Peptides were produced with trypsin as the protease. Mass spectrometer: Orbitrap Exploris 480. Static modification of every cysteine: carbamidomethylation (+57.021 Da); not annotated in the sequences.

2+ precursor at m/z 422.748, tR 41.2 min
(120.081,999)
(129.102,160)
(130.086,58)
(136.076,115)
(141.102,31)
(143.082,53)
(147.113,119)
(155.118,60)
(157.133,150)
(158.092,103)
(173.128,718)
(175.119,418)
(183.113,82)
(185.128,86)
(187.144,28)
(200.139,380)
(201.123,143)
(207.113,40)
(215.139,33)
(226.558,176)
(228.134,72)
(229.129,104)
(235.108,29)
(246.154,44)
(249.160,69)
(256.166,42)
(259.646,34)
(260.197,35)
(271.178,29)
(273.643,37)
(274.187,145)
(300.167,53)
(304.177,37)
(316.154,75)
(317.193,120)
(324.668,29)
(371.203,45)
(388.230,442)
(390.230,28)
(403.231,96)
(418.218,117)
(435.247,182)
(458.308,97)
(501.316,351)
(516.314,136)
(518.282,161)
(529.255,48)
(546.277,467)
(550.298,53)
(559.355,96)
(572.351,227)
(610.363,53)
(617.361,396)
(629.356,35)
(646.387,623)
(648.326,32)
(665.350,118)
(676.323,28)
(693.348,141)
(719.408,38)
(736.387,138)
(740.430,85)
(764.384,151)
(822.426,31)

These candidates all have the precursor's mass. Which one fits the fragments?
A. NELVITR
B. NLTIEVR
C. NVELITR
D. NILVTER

B, NLTIEVR. Matched b and y ions stand at 1 for A, 6 for B, 1 for C and 3 for D.

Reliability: 0.98
Peak assignments: 175.119 is y1, 274.187 is y2, 403.231 is y3, 516.314 is y4, 617.361 is y5, 228.134 is b2, 158.092 is y1-NH3, 200.139 is a2